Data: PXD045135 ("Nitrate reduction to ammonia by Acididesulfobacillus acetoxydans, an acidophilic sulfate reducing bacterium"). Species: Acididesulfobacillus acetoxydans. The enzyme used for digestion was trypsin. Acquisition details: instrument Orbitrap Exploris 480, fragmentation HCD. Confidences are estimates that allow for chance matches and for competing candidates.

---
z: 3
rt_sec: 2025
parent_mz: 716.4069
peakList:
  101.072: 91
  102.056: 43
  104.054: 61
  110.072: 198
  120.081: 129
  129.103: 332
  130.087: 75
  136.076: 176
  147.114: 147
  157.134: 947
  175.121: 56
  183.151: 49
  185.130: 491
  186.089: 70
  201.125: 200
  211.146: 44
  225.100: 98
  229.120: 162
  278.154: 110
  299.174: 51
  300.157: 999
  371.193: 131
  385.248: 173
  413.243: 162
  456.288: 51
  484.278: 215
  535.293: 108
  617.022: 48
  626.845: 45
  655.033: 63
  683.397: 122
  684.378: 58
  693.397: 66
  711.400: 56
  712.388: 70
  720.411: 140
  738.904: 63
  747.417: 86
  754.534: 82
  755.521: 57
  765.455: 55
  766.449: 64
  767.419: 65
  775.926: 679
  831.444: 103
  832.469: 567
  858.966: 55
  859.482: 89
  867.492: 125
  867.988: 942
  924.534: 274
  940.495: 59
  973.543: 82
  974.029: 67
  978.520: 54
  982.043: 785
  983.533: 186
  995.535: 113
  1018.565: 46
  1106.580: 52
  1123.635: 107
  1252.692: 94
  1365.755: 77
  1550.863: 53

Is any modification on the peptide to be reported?
No reportable modification.

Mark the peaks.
{"y1 +K": 147.114, "y2 +M": 278.154, "y5 +GSI": 535.293, "y7 +GK": 720.411, "y8 +F": 867.492, "y9 +Q": 995.535, "y10 +K": 1123.635, "y11 +E": 1252.692, "y11^2": 626.845, "y12 +I": 1365.755, "y13^2 +Q": 747.417, "y14 +G": 1550.863, "y14^2": 775.926, "y15^2 +L": 832.469, "y16^2 +A": 867.988, "y17^2 +I": 924.534, "y18^2 +D": 982.043, "y18^3": 655.033, "b2 +AL": 185.130, "b3 +D": 300.157, "b4 +I": 413.243, "b5 +A": 484.278, "y1-18": 129.103, "y1-17": 130.087, "y9-17": 978.520, "y13-17^2": 738.904, "y14-17^2": 767.419, "y16-17^2": 859.482, "y18-17^2": 973.543, "a2": 157.134, "a4": 385.248, "a5": 456.288, "int. GQ": 186.089, "int. SI": 201.125, "int. LD": 229.120, "int. LGQ": 299.174, "int. QIE": 371.193, "immonium Q": 101.072, "immonium E": 102.056, "immonium M": 104.054, "immonium F": 120.081}

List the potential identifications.
1) ALDIALGQIEKQFGKGSIMK (confident, 99%)